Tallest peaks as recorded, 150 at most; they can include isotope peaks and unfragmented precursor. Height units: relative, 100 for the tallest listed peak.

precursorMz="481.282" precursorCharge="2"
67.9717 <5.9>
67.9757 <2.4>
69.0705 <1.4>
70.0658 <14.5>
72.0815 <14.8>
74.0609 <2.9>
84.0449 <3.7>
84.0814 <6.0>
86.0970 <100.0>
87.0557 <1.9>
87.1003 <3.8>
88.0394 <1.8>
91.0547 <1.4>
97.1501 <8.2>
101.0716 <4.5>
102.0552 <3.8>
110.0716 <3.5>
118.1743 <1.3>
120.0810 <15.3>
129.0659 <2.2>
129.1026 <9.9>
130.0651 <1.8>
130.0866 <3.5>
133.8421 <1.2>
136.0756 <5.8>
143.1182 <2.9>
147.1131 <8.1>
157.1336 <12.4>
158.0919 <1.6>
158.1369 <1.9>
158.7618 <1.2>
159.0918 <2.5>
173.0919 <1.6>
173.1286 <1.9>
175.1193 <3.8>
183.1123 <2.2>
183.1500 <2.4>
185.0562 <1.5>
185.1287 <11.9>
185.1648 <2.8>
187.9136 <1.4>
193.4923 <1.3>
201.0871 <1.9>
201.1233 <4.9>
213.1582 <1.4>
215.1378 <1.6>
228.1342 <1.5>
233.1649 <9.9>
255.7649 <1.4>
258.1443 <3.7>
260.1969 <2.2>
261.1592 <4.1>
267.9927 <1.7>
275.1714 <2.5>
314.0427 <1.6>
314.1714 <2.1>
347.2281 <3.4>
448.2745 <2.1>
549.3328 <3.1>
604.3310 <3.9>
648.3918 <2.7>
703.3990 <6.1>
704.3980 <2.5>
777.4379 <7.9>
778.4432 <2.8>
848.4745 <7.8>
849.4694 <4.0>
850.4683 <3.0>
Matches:
- IAEVTTSLK (tentative)
- IAEVTSTLK (tentative)
Another sequence also explains some of the peaks.
Annotated peaks (best match):
  72.08 immonium V
  74.06 immonium T
  84.04 immonium E-H2O
  84.08 immonium K-NH3
  86.10 immonium L/I
  87.10 immonium L/I isotope
  102.06 immonium E
  129.10 y1-H2O
  130.09 y1-NH3
  147.11 y1
  157.13 a2
  158.14 a2 isotope
  173.09 int. AE-CO
  173.13 int. VT-CO
  183.11 int. VT-H2O
  185.13 b2
  201.09 int. AE
  201.12 int. VT
  260.20 y2
  314.17 b3
  347.23 y3
  448.27 y4
  648.39 y6
  777.44 y7
  778.44 y7 isotope
  848.47 y8

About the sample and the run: The sample: material: dried whole insect powder. Cleavage enzyme: trypsin. The instrument used was Q Exactive HF.